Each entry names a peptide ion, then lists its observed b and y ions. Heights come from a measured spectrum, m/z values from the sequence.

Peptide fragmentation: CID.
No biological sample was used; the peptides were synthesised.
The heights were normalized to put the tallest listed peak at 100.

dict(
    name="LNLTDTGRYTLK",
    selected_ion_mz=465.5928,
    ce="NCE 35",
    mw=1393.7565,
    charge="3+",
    msms={228.13: (38, "b(2)"), 341.22: (8, "b(3)"), 419.74: (15, "y(7)^2"), 477.26: (55, "y(8)^2"), 527.78: (100, "y(9)^2"), 557.29: (5, "b(5)"), 624.83: (8, "b(11)^2"), 641.34: (45, "y(11)^2")}
)

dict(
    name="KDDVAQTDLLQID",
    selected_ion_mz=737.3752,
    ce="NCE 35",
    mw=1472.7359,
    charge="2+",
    msms={244.13: (1, "b(2)"), 247.13: (7, "y(2)"), 359.16: (2, "b(3)"), 375.19: (6, "y(3)"), 458.22: (8, "b(4)"), 488.27: (4, "y(4)"), 529.26: (10, "b(5)"), 550.29: (5, "b(10)^2"), 601.36: (5, "y(5)"), 614.31: (38, "b(11)^2"), 657.32: (32, "b(6)"), 670.86: (100, "b(12)^2"), 716.38: (4, "y(6)"), 758.37: (7, "b(7)"), 817.43: (9, "y(7)"), 873.39: (4, "b(8)"), 945.49: (5, "y(8)"), 986.48: (10, "b(9)"), 1016.53: (8, "y(9)"), 1099.56: (24, "b(10)"), 1227.62: (38, "b(11)"), 1230.62: (1, "y(11)")}
)

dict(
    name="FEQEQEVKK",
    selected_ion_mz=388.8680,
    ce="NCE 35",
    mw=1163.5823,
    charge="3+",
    msms={147.11: (9, "y(1)"), 187.64: (7, "y(3)^2"), 275.21: (7, "y(2)"), 277.12: (58, "b(2)"), 316.19: (13, "y(5)^2"), 374.28: (31, "y(3)"), 380.71: (22, "y(6)^2"), 405.18: (7, "b(3)"), 444.74: (100, "y(7)^2"), 503.32: (16, "y(4)"), 509.75: (84, "b(8)^2"), 534.22: (16, "b(4)"), 631.38: (4, "y(5)"), 662.28: (4, "b(5)"), 760.42: (2, "y(6)")}
)

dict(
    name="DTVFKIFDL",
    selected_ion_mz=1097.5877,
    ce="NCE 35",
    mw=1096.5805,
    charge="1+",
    msms={316.15: (9, "b(3)"), 463.22: (32, "b(4)"), 591.31: (19, "b(5)"), 635.38: (26, "y(5)"), 704.40: (100, "b(6)"), 782.44: (15, "y(6)"), 851.47: (47, "b(7)"), 881.51: (6, "y(7)"), 966.49: (57, "b(8)"), 982.56: (11, "y(8)")}
)

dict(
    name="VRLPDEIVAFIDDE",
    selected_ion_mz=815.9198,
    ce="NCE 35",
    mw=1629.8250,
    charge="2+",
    msms={256.18: (2, "b(2)"), 263.09: (7, "y(2)"), 369.26: (4, "b(3)"), 378.11: (17, "y(3)"), 461.77: (1, "b(8)^2"), 491.20: (40, "y(4)"), 497.29: (7, "b(9)^2"), 570.82: (37, "b(10)^2"), 581.34: (8, "b(5)"), 627.37: (23, "b(11)^2"), 638.27: (50, "y(5)"), 684.88: (7, "b(12)^2"), 709.30: (50, "y(6)"), 710.38: (33, "b(6)"), 742.39: (31, "b(13)^2"), 766.39: (18, "y(13)^2"), 808.37: (7, "y(7)"), 823.47: (19, "b(7)"), 921.46: (4, "y(8)"), 922.54: (99, "b(8)"), 993.57: (84, "b(9)"), 1050.50: (2, "y(9)"), 1140.64: (100, "b(10)"), 1253.73: (56, "b(11)"), 1262.58: (4, "y(11)"), 1368.75: (8, "b(12)"), 1375.66: (7, "y(12)")}
)

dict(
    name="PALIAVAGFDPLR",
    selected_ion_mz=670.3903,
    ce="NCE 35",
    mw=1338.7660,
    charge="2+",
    msms={282.18: (16, "b(3)"), 385.26: (28, "y(3)"), 388.21: (1, "y(7)^2"), 395.27: (13, "b(4)"), 466.30: (28, "b(5)"), 473.26: (1, "y(9)^2"), 500.28: (23, "y(4)"), 529.80: (1, "y(10)^2"), 565.37: (47, "b(6)"), 586.35: (8, "y(11)^2"), 621.86: (14, "y(12)^2"), 636.41: (67, "b(7)"), 647.35: (31, "y(5)"), 693.43: (14, "b(8)"), 704.37: (100, "y(6)"), 775.41: (71, "y(7)"), 840.50: (17, "b(9)"), 874.48: (40, "y(8)"), 945.52: (49, "y(9)"), 955.52: (24, "b(10)"), 1058.60: (14, "y(10)"), 1165.66: (5, "b(12)"), 1171.68: (8, "y(11)")}
)